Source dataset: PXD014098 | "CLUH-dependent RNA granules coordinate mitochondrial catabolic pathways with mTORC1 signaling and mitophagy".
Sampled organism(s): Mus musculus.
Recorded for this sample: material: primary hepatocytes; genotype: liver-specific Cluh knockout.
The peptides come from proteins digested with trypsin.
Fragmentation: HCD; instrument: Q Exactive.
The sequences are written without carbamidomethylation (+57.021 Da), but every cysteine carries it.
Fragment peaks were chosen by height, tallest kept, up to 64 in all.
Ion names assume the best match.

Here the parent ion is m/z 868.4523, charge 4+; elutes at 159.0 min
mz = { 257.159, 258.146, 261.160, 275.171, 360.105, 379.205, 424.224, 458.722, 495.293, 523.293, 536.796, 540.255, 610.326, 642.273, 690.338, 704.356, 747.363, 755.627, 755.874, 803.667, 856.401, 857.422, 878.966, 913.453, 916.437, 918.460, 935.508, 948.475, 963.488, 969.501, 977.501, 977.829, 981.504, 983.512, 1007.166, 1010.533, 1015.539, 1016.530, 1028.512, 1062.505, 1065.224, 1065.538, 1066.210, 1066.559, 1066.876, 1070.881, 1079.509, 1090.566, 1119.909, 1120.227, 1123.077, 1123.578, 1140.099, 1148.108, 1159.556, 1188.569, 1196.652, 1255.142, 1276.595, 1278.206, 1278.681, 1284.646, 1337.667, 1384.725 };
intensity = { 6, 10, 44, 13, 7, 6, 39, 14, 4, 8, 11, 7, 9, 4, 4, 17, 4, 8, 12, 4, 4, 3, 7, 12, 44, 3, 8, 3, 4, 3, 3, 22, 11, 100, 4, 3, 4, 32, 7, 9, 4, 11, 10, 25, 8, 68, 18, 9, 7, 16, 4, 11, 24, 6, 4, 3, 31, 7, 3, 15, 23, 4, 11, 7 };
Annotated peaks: {"y2-H2O": 257.159, "y2-NH3": 258.146, "b2": 261.160, "y2": 275.171, "b3": 424.224, "y8++": 458.722, "b4": 523.293, "y9++": 540.255, "int. PDGKED": 642.273, "b11-NH3++": 690.338, "y6": 704.356, "y8": 916.437, "y17++": 981.504, "y25+++": 983.512, "y26+++": 1016.530, "b27+++": 1066.210, "y27+++": 1070.881, "y9": 1079.509, "b18++": 1090.566, "y28+++": 1119.909, "b19++": 1140.099, "b20++": 1196.652}
Proposed sequence: LFYVPQRPYMTLGTLRDQVIYPDGKEDQK, high, 90%
Modified residues: none | Formula: C158H244N40O46S | Calculated mass: 3469.7704 Da | Intensity explained: 61% | Backbone bonds with an ion: 11 of 28 | Species: Mus musculus | Neutral mass: 3469.780 Da | Residues the ladder does not order: P5-L12, G13-Q18, P22-D23, G24-D27, Q28-K29